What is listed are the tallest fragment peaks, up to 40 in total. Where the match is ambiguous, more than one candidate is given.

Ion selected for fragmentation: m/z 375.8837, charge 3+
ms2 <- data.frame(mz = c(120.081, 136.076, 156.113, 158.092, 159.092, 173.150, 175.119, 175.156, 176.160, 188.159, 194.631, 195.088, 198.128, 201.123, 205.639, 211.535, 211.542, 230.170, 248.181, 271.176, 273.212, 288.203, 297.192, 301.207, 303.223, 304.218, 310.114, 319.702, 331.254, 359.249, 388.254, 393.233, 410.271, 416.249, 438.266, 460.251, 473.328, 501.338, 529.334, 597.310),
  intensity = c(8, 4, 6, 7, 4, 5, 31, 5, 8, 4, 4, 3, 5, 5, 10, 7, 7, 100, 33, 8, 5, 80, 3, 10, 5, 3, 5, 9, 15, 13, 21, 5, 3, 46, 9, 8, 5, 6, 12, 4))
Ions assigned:
158.092,y1-NH3
159.092,imm(W)
175.119,y1
195.088,HG internal
230.170,tag ion
271.176,y2-NH3
288.203,y2
310.114,HGD internal
388.254,a1
416.249,b1
460.251,y4
501.338,a2
529.334,b2
597.310,y5
Best match: (tmt)-WLHGDIR
Probability: 0.98
Modified residues: a TMT 6/10/11-plex tag on the N-terminus | Formula: C49[13C]4H81N14[15N]O12 | Calculated monoisotopic mass: 1124.6294 Da | Mass error: -0.1 ppm | Observed mass: 1124.629 Da | Cleavage: one end was not made by the enzyme | Order not fixed by the main ion series: G4-D5

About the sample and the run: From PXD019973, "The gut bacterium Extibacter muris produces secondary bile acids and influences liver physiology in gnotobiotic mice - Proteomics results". Material from Mus musculus was analysed. The sample: material: liver. Enzymatic digestion was performed using trypsin. What were the spectra measured on? Q Exactive HF.